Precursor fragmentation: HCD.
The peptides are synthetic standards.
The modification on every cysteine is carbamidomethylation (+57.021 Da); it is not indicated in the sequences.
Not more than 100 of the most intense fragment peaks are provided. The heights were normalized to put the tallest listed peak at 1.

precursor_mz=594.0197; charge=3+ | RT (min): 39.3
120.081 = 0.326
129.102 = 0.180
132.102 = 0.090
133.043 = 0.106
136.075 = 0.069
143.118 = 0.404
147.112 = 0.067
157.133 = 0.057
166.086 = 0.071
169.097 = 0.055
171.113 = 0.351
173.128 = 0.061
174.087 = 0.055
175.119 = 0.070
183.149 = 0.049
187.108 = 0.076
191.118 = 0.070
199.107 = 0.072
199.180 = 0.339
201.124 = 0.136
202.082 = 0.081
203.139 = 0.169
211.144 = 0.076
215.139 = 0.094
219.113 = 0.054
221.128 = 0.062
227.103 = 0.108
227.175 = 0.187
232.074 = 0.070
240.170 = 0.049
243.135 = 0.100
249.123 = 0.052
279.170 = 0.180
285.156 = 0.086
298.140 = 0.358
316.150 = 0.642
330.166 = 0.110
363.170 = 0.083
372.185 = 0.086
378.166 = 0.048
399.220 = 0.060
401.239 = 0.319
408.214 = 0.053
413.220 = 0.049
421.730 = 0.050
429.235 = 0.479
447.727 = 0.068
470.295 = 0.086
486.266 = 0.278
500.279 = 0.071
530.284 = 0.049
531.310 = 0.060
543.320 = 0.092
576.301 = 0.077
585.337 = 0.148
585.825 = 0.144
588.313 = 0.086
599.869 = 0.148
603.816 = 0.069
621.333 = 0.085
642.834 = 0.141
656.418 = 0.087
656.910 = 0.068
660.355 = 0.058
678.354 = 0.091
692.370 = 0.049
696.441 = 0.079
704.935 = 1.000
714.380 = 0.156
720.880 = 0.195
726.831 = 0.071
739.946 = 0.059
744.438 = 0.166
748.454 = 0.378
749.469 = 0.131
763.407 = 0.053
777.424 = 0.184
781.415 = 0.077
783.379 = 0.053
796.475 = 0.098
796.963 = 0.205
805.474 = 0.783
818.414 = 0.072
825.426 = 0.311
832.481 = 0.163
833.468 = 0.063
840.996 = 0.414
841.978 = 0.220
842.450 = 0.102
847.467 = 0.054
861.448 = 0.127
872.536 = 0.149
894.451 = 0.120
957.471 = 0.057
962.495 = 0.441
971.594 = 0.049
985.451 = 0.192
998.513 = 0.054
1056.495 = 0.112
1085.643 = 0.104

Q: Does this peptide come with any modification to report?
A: No modification to report.

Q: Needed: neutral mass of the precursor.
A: First m/z − 1.00728, then × 3: 1779.037 Da.

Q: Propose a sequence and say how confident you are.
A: VANSPLLNVKSNLAIAR, very high, 99%

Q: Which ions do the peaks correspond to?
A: 175.119 y(1) | 744.438 y(7) | 872.536 y(8) | 971.594 y(9) | 1085.643 y(10) | 543.320 y(10) 2+ | 599.869 y(11) 2+ | 656.418 y(12) 2+ | 704.935 y(13) 2+ | 748.454 y(14) 2+ | 805.474 y(15) 2+ | 840.996 y(16) 2+ | 171.113 b(2) | 285.156 b(3) | 372.185 b(4) | 739.946 y(14)-NH3 2+ | 796.475 y(15)-H2O 2+ | 796.963 y(15)-NH3 2+ | 832.481 y(16)-NH3 2+ | 143.118 a(2)